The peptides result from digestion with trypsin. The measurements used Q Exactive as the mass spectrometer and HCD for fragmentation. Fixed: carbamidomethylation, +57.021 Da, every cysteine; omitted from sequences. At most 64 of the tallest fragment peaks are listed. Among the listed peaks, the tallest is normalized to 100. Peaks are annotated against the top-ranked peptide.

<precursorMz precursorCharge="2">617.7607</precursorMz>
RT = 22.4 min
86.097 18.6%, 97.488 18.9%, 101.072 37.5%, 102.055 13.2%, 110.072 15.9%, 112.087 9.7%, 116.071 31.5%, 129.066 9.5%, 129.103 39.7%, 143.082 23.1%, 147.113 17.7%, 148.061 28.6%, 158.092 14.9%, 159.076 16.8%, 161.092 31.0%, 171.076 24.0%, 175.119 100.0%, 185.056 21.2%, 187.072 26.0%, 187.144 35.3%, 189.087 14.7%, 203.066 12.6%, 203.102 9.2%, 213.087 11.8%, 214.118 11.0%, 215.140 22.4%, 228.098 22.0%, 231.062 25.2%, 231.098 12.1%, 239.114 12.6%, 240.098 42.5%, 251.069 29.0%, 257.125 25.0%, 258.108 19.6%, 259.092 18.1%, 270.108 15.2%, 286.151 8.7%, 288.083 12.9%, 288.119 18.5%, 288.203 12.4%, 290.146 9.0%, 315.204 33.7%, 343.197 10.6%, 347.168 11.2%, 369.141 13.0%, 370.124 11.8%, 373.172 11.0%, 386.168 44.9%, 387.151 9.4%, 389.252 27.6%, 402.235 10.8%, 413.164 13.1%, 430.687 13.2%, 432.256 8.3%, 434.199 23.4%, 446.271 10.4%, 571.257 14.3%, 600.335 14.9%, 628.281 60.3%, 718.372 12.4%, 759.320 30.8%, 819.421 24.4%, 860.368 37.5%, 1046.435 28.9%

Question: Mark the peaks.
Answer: 175.119 y1, 290.146 y2, 347.168 y3, 434.199 y4, 571.257 y5, 628.281 y6, 759.320 y7, 860.368 y8, 430.687 y8^2+, 1046.435 y10, 189.087 b2, 158.092 y1-NH3, 171.076 b2-H2O, 228.098 b3-H2O, 161.092 a2, 270.108 TGE-H2O internal, 288.119 TGE internal, 102.055 imm. E, 110.072 imm. H, 112.087 imm. R-NH3

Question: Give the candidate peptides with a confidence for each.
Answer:
1) STGETMGHSGDR, probability 0.99

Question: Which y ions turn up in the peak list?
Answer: y1, y2, y3, y4, y5, y6, y7, y8 and y10.

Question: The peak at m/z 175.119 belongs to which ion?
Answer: Assignment for m/z 175.119: y1, i.e. the last residue (R), charge 1+.

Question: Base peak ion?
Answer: m/z 175.119 is due to y1, that is, the last residue (R), charge 1+.